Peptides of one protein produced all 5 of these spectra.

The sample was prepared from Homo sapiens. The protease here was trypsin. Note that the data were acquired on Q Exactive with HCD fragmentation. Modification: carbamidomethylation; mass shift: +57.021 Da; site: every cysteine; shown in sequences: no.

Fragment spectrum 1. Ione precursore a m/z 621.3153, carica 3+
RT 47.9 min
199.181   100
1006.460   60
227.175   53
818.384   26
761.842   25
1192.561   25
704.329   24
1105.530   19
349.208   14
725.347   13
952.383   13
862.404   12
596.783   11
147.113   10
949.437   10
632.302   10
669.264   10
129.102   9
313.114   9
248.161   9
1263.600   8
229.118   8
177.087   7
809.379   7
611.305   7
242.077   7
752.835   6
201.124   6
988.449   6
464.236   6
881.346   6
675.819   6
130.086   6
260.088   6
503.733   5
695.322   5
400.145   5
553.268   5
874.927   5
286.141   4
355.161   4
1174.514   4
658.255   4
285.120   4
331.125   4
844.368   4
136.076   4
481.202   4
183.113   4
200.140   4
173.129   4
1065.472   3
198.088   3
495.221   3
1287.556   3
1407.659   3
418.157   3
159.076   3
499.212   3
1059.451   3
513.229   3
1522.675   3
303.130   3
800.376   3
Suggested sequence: ILLDGSASVGSHNFDTTK
ID confidence: very high
Peak identities:
199.181   100 <a2>
1006.460   60 <y9>
227.175   53 <b2>
818.384   26 <y16++>
761.842   25 <y15++>
1192.561   25 <y11>
704.329   24 <y14++>
1105.530   19 <y10>
349.208   14 <y3>
725.347   13 <y6>
952.383   13 <?>
862.404   12 <y7>
596.783   11 <y11++>
147.113   10 <y1>
949.437   10 <y8>
632.302   10 <y12++>
669.264   10 <?>
129.102   9 <y1-H2O>
313.114   9 <?>
248.161   9 <y2>
1263.600   8 <y12>
229.118   8 <internal LD>
177.087   7 <?>
809.379   7 <y16-H2O++>
611.305   7 <y5>
242.077   7 <internal DGS-H2O>
752.835   6 <y15-H2O++>
201.124   6 <internal LD-CO>
988.449   6 <y9-H2O>
464.236   6 <y4>
881.346   6 <?>
675.819   6 <y13++>
130.086   6 <y1-NH3>
260.088   6 <internal DGS>
503.733   5 <y9++>
695.322   5 <y14-H2O++>
400.145   5 <?>
553.268   5 <y10++>
874.927   5 <y17++>
286.141   4 <internal LDG>
355.161   4 <?>
1174.514   4 <?>
658.255   4 <?>
285.120   4 <?>
331.125   4 <internal DGSA>
844.368   4 <?>
136.076   4 <?>
481.202   4 <?>
183.113   4 <?>
200.140   4 <?>
173.129   4 <?>
1065.472   3 <?>
198.088   3 <?>
495.221   3 <y9-NH3++>
1287.556   3 <?>
1407.659   3 <y14>
418.157   3 <?>
159.076   3 <internal SA>
499.212   3 <?>
1059.451   3 <?>
513.229   3 <?>
1522.675   3 <y15>
303.130   3 <internal GSAS>
800.376   3 <?>

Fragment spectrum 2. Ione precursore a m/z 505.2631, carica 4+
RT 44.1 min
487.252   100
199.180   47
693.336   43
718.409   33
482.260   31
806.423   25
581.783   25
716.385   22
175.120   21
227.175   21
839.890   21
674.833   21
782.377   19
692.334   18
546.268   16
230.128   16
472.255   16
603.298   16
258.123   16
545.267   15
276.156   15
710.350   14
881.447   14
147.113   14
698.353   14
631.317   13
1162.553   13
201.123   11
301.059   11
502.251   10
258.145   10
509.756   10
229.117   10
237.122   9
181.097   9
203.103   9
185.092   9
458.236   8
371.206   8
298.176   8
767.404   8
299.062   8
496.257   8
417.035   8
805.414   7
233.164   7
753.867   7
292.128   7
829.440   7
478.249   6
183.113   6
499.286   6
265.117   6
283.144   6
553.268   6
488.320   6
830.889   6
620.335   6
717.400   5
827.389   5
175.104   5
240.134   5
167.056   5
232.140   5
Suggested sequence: ILLDGSASVGSHNFDTTKR
ID confidence: very high
Peak identities:
487.252   100 <?>
199.180   47 <a2>
693.336   43 <?>
718.409   33 <?>
482.260   31 <?>
806.423   25 <?>
581.783   25 <y10++>
716.385   22 <?>
175.120   21 <y1>
227.175   21 <b2>
839.890   21 <y16++>
674.833   21 <y12++>
782.377   19 <y15++>
692.334   18 <?>
546.268   16 <?>
230.128   16 <?>
472.255   16 <?>
603.298   16 <?>
258.123   16 <?>
545.267   15 <?>
276.156   15 <?>
710.350   14 <y13++>
881.447   14 <y7>
147.113   14 <?>
698.353   14 <?>
631.317   13 <y11++>
1162.553   13 <y10>
201.123   11 <?>
301.059   11 <?>
502.251   10 <?>
258.145   10 <internal ASV>
509.756   10 <y8++>
229.117   10 <?>
237.122   9 <?>
181.097   9 <?>
203.103   9 <?>
185.092   9 <?>
458.236   8 <?>
371.206   8 <?>
298.176   8 <?>
767.404   8 <y6>
299.062   8 <?>
496.257   8 <?>
417.035   8 <?>
805.414   7 <?>
233.164   7 <?>
753.867   7 <y14++>
292.128   7 <?>
829.440   7 <?>
478.249   6 <?>
183.113   6 <?>
499.286   6 <?>
265.117   6 <?>
283.144   6 <?>
553.268   6 <y9++>
488.320   6 <?>
830.889   6 <y16-H2O++>
620.335   6 <y5>
717.400   5 <?>
827.389   5 <?>
175.104   5 <?>
240.134   5 <internal ASV-H2O>
167.056   5 <?>
232.140   5 <?>

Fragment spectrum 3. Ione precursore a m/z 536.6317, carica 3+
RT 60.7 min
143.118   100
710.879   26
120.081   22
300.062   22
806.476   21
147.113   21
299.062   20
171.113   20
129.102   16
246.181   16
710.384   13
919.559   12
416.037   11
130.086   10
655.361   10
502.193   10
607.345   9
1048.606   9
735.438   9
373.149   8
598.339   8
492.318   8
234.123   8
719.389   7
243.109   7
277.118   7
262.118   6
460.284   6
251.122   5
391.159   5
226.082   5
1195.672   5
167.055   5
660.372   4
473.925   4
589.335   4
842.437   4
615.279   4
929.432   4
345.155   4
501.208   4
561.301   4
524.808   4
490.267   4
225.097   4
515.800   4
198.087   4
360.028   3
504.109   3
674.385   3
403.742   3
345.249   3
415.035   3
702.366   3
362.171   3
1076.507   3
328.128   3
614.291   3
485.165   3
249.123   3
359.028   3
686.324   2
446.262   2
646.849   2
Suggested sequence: GLQNFEIAKDFVVK
ID confidence: very high
Peak identities:
143.118   100 <a2>
710.879   26 <y12-NH3++>
120.081   22 <Imm-F>
300.062   22 <?>
806.476   21 <y7>
147.113   21 <y1>
299.062   20 <?>
171.113   20 <b2>
129.102   16 <y1-H2O>
246.181   16 <y2>
710.384   13 <y12-H2O++>
919.559   12 <y8>
416.037   11 <?>
130.086   10 <y1-NH3>
655.361   10 <y11++>
502.193   10 <?>
607.345   9 <y5>
1048.606   9 <y9>
735.438   9 <y6>
373.149   8 <internal NFE-H2O>
598.339   8 <y10++>
492.318   8 <y4>
234.123   8 <internal NF-CO>
719.389   7 <y12++>
243.109   7 <internal QN>
277.118   7 <internal FE>
262.118   6 <internal NF>
460.284   6 <y8++>
251.122   5 <?>
391.159   5 <internal NFE>
226.082   5 <?>
1195.672   5 <y10>
167.055   5 <?>
660.372   4 <?>
473.925   4 <?>
589.335   4 <y5-H2O>
842.437   4 <?>
615.279   4 <?>
929.432   4 <?>
345.155   4 <?>
501.208   4 <?>
561.301   4 <?>
524.808   4 <y9++>
490.267   4 <internal KDFV>
225.097   4 <?>
515.800   4 <y9-H2O++>
198.087   4 <?>
360.028   3 <?>
504.109   3 <?>
674.385   3 <?>
403.742   3 <y7++>
345.249   3 <y3>
415.035   3 <?>
702.366   3 <?>
362.171   3 <internal DFV>
1076.507   3 <?>
328.128   3 <?>
614.291   3 <?>
485.165   3 <?>
249.123   3 <internal FE-CO>
359.028   3 <?>
686.324   2 <?>
446.262   2 <?>
646.849   2 <y11-NH3++>

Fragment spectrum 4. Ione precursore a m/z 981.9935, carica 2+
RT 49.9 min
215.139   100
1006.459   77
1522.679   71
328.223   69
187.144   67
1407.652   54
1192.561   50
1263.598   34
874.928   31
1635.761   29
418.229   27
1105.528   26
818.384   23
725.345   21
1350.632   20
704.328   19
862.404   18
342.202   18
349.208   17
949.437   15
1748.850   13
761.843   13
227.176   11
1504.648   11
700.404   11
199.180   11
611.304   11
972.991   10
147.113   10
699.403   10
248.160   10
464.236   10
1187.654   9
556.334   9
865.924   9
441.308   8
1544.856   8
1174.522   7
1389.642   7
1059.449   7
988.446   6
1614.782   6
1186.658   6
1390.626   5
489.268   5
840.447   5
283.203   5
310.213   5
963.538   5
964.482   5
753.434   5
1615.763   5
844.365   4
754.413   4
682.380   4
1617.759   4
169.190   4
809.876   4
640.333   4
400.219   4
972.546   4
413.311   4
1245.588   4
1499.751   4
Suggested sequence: TILLDGSASVGSHNFDTTK
ID confidence: very high
Peak identities:
215.139   100 <b2>
1006.459   77 <y9>
1522.679   71 <y15>
328.223   69 <b3>
187.144   67 <a2>
1407.652   54 <y14>
1192.561   50 <y11>
1263.598   34 <y12>
874.928   31 <y17++>
1635.761   29 <y16>
418.229   27 <?>
1105.528   26 <y10>
818.384   23 <y16++>
725.345   21 <y6>
1350.632   20 <y13>
704.328   19 <y14++>
862.404   18 <y7>
342.202   18 <internal LLD>
349.208   17 <y3>
949.437   15 <y8>
1748.850   13 <y17>
761.843   13 <y15++>
227.176   11 <internal IL>
1504.648   11 <?>
700.404   11 <?>
199.180   11 <internal IL-CO>
611.304   11 <y5>
972.991   10 <parent-H2O++>
147.113   10 <y1>
699.403   10 <?>
248.160   10 <y2>
464.236   10 <y4>
1187.654   9 <?>
556.334   9 <b5>
865.924   9 <y17-H2O++>
441.308   8 <b4>
1544.856   8 <?>
1174.522   7 <?>
1389.642   7 <y14-H2O>
1059.449   7 <?>
988.446   6 <y9-H2O>
1614.782   6 <b16>
1186.658   6 <?>
1390.626   5 <y14-NH3>
489.268   5 <?>
840.447   5 <b9-H2O>
283.203   5 <?>
310.213   5 <b3-H2O>
963.538   5 <?>
964.482   5 <?>
753.434   5 <?>
1615.763   5 <?>
844.365   4 <?>
754.413   4 <?>
682.380   4 <b7-H2O>
1617.759   4 <y16-H2O>
169.190   4 <?>
809.876   4 <y16-NH3++>
640.333   4 <?>
400.219   4 <?>
972.546   4 <?>
413.311   4 <a4>
1245.588   4 <y12-H2O>
1499.751   4 <b15>

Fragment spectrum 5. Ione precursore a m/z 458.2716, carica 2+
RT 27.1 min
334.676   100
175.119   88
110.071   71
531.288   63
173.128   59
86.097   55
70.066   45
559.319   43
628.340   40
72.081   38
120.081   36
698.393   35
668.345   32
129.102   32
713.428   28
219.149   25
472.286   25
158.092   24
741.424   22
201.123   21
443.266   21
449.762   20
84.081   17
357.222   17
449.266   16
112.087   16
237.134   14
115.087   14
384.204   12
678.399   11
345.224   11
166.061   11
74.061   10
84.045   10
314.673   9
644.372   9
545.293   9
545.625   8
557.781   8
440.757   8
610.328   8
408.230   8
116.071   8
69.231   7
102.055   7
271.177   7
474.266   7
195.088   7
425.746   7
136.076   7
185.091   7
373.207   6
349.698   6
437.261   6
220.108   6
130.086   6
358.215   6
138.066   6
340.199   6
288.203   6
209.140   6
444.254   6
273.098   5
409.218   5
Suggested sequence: SLRSPSIR
ID confidence: very high
Peak identities:
334.676   100 <?>
175.119   88 <y1>
110.071   71 <?>
531.288   63 <?>
173.128   59 <a2>
86.097   55 <Imm-L/I>
70.066   45 <Imm-P>
559.319   43 <y5>
628.340   40 <b6>
72.081   38 <?>
120.081   36 <?>
698.393   35 <y6-NH3>
668.345   32 <?>
129.102   32 <?>
713.428   28 <a7>
219.149   25 <?>
472.286   25 <y4>
158.092   24 <y1-NH3>
741.424   22 <b7>
201.123   21 <b2>
443.266   21 <?>
449.762   20 <parent-NH3++>
84.081   17 <?>
357.222   17 <b3>
449.266   16 <parent-H2O++>
112.087   16 <Imm-R-NH3>
237.134   14 <?>
115.087   14 <?>
384.204   12 <?>
678.399   11 <?>
345.224   11 <?>
166.061   11 <?>
74.061   10 <?>
84.045   10 <?>
314.673   9 <b6++>
644.372   9 <?>
545.293   9 <?>
545.625   8 <?>
557.781   8 <?>
440.757   8 <?>
610.328   8 <b6-H2O>
408.230   8 <?>
116.071   8 <?>
69.231   7 <?>
102.055   7 <?>
271.177   7 <y2-NH3>
474.266   7 <?>
195.088   7 <?>
425.746   7 <?>
136.076   7 <?>
185.091   7 <internal SP>
373.207   6 <?>
349.698   6 <y6-NH3++>
437.261   6 <?>
220.108   6 <?>
130.086   6 <?>
358.215   6 <y6++>
138.066   6 <?>
340.199   6 <b3-NH3>
288.203   6 <y2>
209.140   6 <?>
444.254   6 <b4>
273.098   5 <?>
409.218   5 <?>

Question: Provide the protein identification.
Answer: Collagen alpha-1(VI) chain (COL6A1, P12109).

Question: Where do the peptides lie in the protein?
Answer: GLQNFEIAKDFVVK (627-640), SLRSPSIR (675-682), TILLDGSASVGSHNFDTTK (831-849), ILLDGSASVGSHNFDTTK (832-849), ILLDGSASVGSHNFDTTKR (832-850).

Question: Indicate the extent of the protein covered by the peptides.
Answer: Residue count: 42 covered of 1028 total (4%).